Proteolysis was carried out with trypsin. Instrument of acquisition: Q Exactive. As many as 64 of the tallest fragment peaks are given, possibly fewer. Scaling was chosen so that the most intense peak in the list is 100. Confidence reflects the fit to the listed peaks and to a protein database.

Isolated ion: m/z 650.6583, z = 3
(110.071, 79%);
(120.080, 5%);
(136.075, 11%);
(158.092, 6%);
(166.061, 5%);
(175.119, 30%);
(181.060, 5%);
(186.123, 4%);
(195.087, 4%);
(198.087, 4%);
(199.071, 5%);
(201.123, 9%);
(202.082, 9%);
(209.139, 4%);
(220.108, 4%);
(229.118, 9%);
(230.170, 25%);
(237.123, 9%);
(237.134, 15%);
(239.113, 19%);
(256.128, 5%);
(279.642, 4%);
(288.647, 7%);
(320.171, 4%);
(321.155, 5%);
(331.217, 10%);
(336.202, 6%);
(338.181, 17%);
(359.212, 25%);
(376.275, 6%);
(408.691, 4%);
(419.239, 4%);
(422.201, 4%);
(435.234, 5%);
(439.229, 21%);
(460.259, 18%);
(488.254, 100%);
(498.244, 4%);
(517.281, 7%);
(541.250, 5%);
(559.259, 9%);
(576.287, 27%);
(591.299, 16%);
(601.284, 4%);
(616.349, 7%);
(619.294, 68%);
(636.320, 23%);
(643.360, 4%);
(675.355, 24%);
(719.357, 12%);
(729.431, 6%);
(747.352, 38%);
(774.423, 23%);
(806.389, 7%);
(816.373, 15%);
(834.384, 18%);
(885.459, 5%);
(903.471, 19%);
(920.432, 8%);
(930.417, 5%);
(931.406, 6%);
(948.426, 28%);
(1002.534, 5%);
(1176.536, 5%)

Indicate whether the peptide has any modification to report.
Affirmative: a TMT 6/10/11-plex tag on the N-terminus.

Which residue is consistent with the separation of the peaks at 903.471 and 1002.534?
That is a gap of 99.063, so it matches valine (V) (residue mass 99.068).

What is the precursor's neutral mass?
Multiplying (m/z − 1.00728) by 3 gives a neutral mass of 1948.953 Da.

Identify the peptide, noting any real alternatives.
(+229.16)-EEMQSNVEVVHTYR
Match confidence: almost certain, 99%

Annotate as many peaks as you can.
175.119 = y(1) +R, 338.181 = y(2) +Y, 439.229 = y(3) +T, 576.287 = y(4) +H, 288.647 = y(4)(2+), 675.355 = y(5) +V, 774.423 = y(6) +V, 903.471 = y(7) +E, 1002.534 = y(8) +V, 359.212 = b(1) +(+229.16)-E, 488.254 = b(2) +E, 619.294 = b(3) +M, 747.352 = b(4) +Q, 834.384 = b(5) +S, 948.426 = b(6) +N, 1176.536 = b(8) +VE, 158.092 = y(1)-17, 320.171 = y(2)-18, 321.155 = y(2)-17, 422.201 = y(3)-17, 559.259 = y(4)-17, 279.642 = y(4)-18(2+), 885.459 = y(7)-18, 601.284 = b(3)-18, 816.373 = b(5)-18, 930.417 = b(6)-18, 931.406 = b(6)-17, 331.217 = a(1), 460.259 = a(2), 591.299 = a(3), 719.357 = a(4), 806.389 = a(5), 920.432 = a(6), 201.123 = int. VE-28, 202.082 = int. SN, 209.139 = int. VH-28, 229.118 = int. VE, 237.134 = int. VH, 239.113 = int. HT, 336.202 = int. VVH, 110.071 = Imm-H, 136.075 = Imm-Y, 230.170 = whole tag

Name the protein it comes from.
Protein NDRG1 (NDRG1, Q92597), residues 199 to 212.

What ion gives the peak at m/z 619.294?
The peak at m/z 619.294 is the ion b(3), which here means the first 3 residues (EEM), charge 1+.

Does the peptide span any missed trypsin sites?
No missed cleavages.

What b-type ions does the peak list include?
b1, b2, b3, b4, b5, b6 and b8.